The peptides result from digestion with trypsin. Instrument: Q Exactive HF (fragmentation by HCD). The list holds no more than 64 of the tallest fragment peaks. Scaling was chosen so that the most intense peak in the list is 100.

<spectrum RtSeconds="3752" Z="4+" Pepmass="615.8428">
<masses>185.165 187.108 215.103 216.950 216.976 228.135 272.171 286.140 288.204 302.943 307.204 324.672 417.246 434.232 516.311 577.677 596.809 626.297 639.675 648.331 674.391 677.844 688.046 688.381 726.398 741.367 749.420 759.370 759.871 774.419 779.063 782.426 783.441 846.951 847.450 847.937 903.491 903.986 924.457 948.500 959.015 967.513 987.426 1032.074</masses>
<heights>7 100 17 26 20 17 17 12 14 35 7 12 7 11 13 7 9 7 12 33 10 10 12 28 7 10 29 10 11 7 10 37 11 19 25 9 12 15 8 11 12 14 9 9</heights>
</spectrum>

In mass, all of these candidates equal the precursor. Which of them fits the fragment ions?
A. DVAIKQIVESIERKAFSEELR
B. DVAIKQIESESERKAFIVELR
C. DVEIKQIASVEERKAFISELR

Candidate B, DVAIKQIESESERKAFIVELR.

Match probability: 0.99
Explained peaks: 288.204 = y2 | 417.246 = y3 | 516.311 = y4 | 674.391 = y11²⁺ | 782.426 = y13²⁺ | 846.951 = y14²⁺ | 903.491 = y15²⁺ | 967.513 = y16²⁺ | 688.046 = y17³⁺ | 749.420 = y19³⁺ | 215.103 = b2 | 286.140 = b3 | 959.015 = y16-NH3²⁺ | 187.108 = a2 | 847.450 = y14²⁺ isotope | 903.986 = y15²⁺ isotope